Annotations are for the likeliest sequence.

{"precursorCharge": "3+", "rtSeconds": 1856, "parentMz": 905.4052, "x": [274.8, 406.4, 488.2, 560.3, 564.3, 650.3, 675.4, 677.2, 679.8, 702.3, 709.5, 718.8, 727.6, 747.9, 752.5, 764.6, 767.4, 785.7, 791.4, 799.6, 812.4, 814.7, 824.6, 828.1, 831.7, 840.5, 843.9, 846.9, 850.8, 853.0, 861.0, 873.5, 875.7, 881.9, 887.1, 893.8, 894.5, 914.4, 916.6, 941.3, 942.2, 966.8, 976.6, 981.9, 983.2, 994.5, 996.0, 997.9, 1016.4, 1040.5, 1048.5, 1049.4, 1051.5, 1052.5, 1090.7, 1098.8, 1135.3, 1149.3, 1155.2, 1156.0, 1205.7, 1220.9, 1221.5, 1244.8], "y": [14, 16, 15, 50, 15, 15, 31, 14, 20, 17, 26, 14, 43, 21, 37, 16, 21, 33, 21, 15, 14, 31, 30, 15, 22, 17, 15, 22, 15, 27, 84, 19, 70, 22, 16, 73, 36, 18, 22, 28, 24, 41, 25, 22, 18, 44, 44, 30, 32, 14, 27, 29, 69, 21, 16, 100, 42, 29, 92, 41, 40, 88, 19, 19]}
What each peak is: 406.4 = y(4), 564.3 = y(6), 764.6 = y(8), 1051.5 = y(11), 752.5 = y(15)^2+, 941.3 = y(18)^2+, 997.9 = y(19)^2+, 1098.8 = y(21)^2+, 1220.9 = y(23)^2+, 727.6 = b(12)^2+, 1040.5 = b(18)^2+, 1205.7 = b(22)^2+, 861.0 = y(17)^2+ or b(15)^2+, 994.5 = y(10) or b(8), 1155.2 = y(22)^2+ or b(21)^2+, 1052.5 = y(11) M+1
Rank 1: NC(+57.02)MLTTLC(+57.02)C(+57.02)GKNPLGDDEASATASK
Reliability: very strong
Elemental formula: C107H180N32O42S4 | Precursor error: +4.5 ppm | Share of listed intensity explained: 37% | Backbone bonds with an ion: 12 of 24 | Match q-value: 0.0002 | Taxon: Rattus norvegicus | Precursor neutral mass: 2713.194 Da | Order taken from the database: N1-C2, M3-L4, C8-G10, K11-N12, P13-L14, G15-D17, S20-A21, A23-K25

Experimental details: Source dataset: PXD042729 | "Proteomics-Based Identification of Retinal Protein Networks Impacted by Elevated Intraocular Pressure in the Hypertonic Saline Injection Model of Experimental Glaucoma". Sample source (organism): Rattus norvegicus. Sample conditions: strain: Brown Norway; material: retina. Proteins were cut into peptides with trypsin. The instrument used was LTQ Orbitrap Velos. Fragment masses are of low resolution, good to about 0.5 m/z.